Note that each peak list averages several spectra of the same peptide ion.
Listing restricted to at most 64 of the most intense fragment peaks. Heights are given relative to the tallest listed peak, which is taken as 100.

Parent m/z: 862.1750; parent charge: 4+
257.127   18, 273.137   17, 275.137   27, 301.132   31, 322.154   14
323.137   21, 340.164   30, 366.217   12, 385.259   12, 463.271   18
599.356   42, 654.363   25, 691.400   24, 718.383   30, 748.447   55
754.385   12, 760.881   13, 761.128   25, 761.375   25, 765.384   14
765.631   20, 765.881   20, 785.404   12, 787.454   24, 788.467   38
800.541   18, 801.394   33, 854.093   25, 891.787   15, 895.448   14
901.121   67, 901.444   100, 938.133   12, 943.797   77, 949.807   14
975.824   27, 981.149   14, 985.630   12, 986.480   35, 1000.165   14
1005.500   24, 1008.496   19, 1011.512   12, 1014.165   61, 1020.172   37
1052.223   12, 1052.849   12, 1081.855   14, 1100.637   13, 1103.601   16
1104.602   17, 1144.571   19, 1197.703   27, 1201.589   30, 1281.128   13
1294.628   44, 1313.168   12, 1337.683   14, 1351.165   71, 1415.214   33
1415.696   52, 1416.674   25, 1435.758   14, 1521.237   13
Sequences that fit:
1) GYGC[Carbamidomethyl]AQKNKPGVYTKVC[Carbamidomethyl]NYVNWIQQTIAAN (good, 90%)
Modified residues: carbamidomethylation on C4 and carbamidomethylation on C17
Calculated monoisotopic mass: 3444.6707 Da
Bond coverage: 8 of 29
Fragment ions: y3-H2O at 257.127; y3 at 275.137; b21+++ at 801.394; b23+++ at 901.121; b23+++ isotope at 901.444; b24+++ at 943.797; b25+++ at 986.480; b26+++ at 1020.172; b20++ at 1144.571; b21++ at 1201.589; b22++ at 1294.628; b23++ at 1351.165; b24++ at 1415.214; b24++ isotope at 1415.696; b26-NH3++ at 1521.237

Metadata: The analysed material came from Escherichia coli. Dissociation method: HCD.